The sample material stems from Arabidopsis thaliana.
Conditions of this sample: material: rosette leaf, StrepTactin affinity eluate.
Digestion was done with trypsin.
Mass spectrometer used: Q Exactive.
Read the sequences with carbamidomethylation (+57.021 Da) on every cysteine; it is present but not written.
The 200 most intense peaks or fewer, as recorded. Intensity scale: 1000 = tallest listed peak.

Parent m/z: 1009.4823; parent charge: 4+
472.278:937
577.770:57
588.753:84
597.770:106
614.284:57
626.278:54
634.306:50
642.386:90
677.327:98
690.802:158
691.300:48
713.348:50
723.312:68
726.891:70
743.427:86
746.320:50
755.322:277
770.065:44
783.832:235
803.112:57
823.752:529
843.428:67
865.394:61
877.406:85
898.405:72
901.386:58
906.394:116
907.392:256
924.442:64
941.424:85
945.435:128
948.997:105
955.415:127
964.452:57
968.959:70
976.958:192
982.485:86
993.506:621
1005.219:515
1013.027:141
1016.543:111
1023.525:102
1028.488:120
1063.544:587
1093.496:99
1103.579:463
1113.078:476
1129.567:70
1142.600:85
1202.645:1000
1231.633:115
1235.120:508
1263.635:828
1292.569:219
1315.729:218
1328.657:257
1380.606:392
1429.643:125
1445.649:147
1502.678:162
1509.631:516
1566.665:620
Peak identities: {"472.28": "y4", "642.39": "y6 +GI", "743.43": "y7 +T", "1016.54": "y9 +SW", "1103.58": "y10 +S", "1202.65": "y11 +V", "1315.73": "y12 +I", "726.89": "y13^2 +H", "1013.03": "y18^2", "1063.54": "y19^2 +T", "1113.08": "y20^2 +V", "1235.12": "y22^2 +PM[+15.9949]", "823.75": "y22^3", "1263.64": "y23^2 +G", "677.33": "b6", "877.41": "b8 +AE", "964.45": "b9 +S", "1093.50": "b10 +E", "597.77": "b11^2 +T", "626.28": "b12^2 +G", "1380.61": "b13 +E", "690.80": "b13^2", "1509.63": "b14 +E", "755.32": "b14^2", "1566.67": "b15 +G", "783.83": "b15^2", "955.42": "b18^2 +PM[+15.9949]V", "907.39": "b25^3", "1231.63": "y23-64^2", "1445.65": "b14-64", "746.32": "b14-18^2", "1005.22": "p-17^4", "691.30": "b13^2 13C"}
Hits:
1. GKEM[+15.9949]SKAESETGEEGPM[+15.9949]VTESDIQHIVSSWTGIPVEK (prob. 0.99)
Modifications: oxidation on M4 and oxidation on M17 | Theoretical neutral mass: 4033.8773 Da | Mass error: +5.7 ppm | Share of listed intensity explained: 75% | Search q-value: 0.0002 | Source protein: Chaperone protein ClpC1, chloroplastic (CLPC1, Q9FI56) | Protein positions: 554-590 | Species: Arabidopsis thaliana | Observed mass: 4033.900 Da